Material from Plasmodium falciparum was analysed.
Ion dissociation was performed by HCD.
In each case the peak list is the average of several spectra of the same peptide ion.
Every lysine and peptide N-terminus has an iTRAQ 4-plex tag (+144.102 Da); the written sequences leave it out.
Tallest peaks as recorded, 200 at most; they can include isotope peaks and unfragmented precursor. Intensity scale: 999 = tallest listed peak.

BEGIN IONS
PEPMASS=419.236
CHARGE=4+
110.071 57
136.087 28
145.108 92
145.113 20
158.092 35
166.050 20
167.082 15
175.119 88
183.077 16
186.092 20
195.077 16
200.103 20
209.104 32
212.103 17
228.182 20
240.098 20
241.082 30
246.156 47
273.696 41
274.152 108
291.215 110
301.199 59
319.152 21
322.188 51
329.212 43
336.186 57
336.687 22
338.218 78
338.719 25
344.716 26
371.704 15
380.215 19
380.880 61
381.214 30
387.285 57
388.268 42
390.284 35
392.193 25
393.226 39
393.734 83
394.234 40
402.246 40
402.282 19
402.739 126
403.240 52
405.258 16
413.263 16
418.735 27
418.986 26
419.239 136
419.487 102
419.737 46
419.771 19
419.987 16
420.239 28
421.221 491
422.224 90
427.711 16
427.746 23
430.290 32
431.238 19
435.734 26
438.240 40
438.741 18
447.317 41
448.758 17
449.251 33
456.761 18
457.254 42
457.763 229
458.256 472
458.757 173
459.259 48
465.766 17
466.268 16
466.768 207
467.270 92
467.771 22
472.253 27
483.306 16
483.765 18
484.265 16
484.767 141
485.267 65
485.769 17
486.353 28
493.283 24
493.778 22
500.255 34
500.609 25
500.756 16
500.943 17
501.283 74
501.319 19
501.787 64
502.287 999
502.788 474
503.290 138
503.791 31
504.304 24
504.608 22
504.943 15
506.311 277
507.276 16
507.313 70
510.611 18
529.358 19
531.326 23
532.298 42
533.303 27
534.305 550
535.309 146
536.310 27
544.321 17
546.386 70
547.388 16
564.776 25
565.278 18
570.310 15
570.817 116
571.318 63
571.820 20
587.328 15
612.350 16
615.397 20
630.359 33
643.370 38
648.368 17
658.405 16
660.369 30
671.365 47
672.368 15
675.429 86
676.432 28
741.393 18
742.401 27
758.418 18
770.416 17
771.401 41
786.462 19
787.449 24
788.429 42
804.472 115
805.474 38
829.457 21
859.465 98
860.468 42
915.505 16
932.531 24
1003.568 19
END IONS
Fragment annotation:
m/z 175.119: y1 +R
m/z 447.317: y2 +K
m/z 546.386: y3 +V
m/z 273.696: y3^2
m/z 675.429: y4 +E
m/z 338.218: y4^2
m/z 804.472: y5 +E
m/z 402.739: y5^2
m/z 932.531: y6 +Q
m/z 466.768: y6^2
m/z 1003.568: y7 +A
m/z 502.287: y7^2
m/z 570.817: y8^2 +H
m/z 380.880: y8^3
m/z 274.152: b1 +E
m/z 421.221: b2 +F
m/z 534.305: b3 +L
m/z 671.365: b4 +H
m/z 336.186: b4^2
m/z 742.401: b5 +A
m/z 371.704: b5^2
m/z 435.734: b6^2 +Q
m/z 500.255: b7^2 +E
m/z 564.776: b8^2 +E
m/z 500.609: b10^3 +VK
m/z 158.092: y1-17
m/z 430.290: y2-17
m/z 529.358: y3-17
m/z 658.405: y4-17
m/z 329.212: y4-18^2
m/z 786.462: y5-18
m/z 787.449: y5-17
m/z 393.734: y5-18^2
m/z 915.505: y6-17
m/z 457.763: y6-18^2
m/z 458.256: y6-17^2
m/z 493.283: y7-18^2
m/z 493.778: y7-17^2
m/z 246.156: a1
m/z 393.226: a2
m/z 506.311: a3
m/z 643.370: a4
m/z 419.239: parent^4
m/z 200.103: int(AQ)
m/z 209.104: int(HA)
m/z 322.188: int(LHA)
m/z 483.306: int(EVK-18)
m/z 501.319: int(EVK)
m/z 630.359: int(EEVK)
m/z 110.071: H immonium
m/z 145.108: intact tag
m/z 336.687: b4^2 iso1
m/z 338.719: y4^2 iso1
m/z 381.214: y8^3 iso1
m/z 394.234: y5-18^2 iso1
m/z 403.240: y5^2 iso1
m/z 419.487: parent^4 iso1
m/z 419.737: parent^4 iso2
m/z 419.987: parent^4 iso3
m/z 422.224: b2 iso1
m/z 458.757: y6-17^2 iso1
m/z 459.259: y6-17^2 iso2
m/z 467.270: y6^2 iso1
m/z 467.771: y6^2 iso2
m/z 500.756: b7^2 iso1
m/z 500.943: b10^3 iso1
m/z 502.788: y7^2 iso1
m/z 503.290: y7^2 iso2
m/z 503.791: y7^2 iso3
m/z 507.313: a3 iso1
m/z 535.309: b3 iso1
m/z 536.310: b3 iso2
m/z 547.388: y3 iso1
m/z 565.278: b8^2 iso1
m/z 571.318: y8^2 iso1
m/z 571.820: y8^2 iso2
m/z 672.368: b4 iso1
m/z 676.432: y4 iso1
m/z 805.474: y5 iso1
Proposed sequence: EFLHAQEEVKR
Probability correct: 0.99
Molecular formula: C69[13C]6H120N20[15N]2O21 | Backbone bonds with an ion: 10 of 10 | Residues whose order the peaks leave open: none